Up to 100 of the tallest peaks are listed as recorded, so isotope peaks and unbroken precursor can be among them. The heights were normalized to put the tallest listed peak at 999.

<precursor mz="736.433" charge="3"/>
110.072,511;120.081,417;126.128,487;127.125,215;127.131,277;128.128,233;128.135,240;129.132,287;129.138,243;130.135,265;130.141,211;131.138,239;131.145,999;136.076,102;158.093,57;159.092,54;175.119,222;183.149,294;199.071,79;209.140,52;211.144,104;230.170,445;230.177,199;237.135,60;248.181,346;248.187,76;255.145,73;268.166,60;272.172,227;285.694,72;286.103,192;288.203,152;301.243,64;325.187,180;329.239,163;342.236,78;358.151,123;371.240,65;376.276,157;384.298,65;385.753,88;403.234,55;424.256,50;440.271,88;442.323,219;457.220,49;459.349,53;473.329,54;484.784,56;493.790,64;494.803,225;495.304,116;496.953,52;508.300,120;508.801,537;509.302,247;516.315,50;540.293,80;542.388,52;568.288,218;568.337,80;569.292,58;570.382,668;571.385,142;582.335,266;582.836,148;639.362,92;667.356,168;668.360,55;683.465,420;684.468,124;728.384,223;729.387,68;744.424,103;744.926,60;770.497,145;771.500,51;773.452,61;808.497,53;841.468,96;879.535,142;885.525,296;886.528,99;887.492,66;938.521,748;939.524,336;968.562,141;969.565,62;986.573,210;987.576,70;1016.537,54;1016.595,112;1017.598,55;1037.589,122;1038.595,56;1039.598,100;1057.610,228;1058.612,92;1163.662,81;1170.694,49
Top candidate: (tmt)-VLQLSDTAIVPIGYHVPR, probability 0.99
Modified residues: a TMT 6/10/11-plex tag on the N-terminus
Intensity explained: 69%
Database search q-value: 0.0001
From protein: Coronin-7 (CORO7, P57737)
Position in protein: 330-347
Taxon: Homo sapiens
Observed mass: 2206.277 Da
Stretches of unproven order: G13-Y14
Interpreted peaks: 110.072 Imm-H, 126.128 tag reporter, 127.125 tag reporter, 127.131 tag reporter, 128.128 tag reporter, 128.135 tag reporter, 129.132 tag reporter, 129.138 tag reporter, 130.135 tag reporter, 130.141 tag reporter, 131.138 tag reporter, 131.145 tag reporter, 136.076 Imm-Y, 158.093 y1-NH3, 175.119 y1, 183.149 internal-PI-CO, 209.140 internal-HV-CO, 211.144 internal-PI, 230.170 cleaved tag, 237.135 internal-HV, 255.145 y2-NH3, 268.166 internal-PIG, 272.172 y2, 301.243 a1, 329.239 b1, 358.151 internal-GYH, 371.240 y3, 442.323 b2, 457.220 internal-GYHV, 508.300 y4, 542.388 a3, 568.288 internal-PIGYH, 569.292 internal-PIGYH+i, 570.382 b3, 571.385 b3+i, 667.356 internal-PIGYHV, 668.360 internal-PIGYHV+i, 683.465 b4, 684.468 b4+i, 728.384 y6, 729.387 y6+i, 770.497 b5, 771.500 b5+i, 841.468 y7, 885.525 b6, 886.528 b6+i, 938.521 y8, 939.524 y8+i, 968.562 b16^2, 986.573 b7, 987.576 b7+i, 1037.589 y9, 1038.595 y9+i, 1039.598 b8-H2O, 1057.610 b8, 1058.612 b8+i, 1170.694 b9

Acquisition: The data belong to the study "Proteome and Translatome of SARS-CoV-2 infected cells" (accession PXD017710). The origin of the sample is Homo sapiens. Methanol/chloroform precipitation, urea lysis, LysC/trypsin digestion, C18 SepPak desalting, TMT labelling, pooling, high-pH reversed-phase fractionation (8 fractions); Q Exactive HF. The digesting enzyme was trypsin. The peptide ions were fragmented by HCD; the mass spectrometer was Q Exactive HF.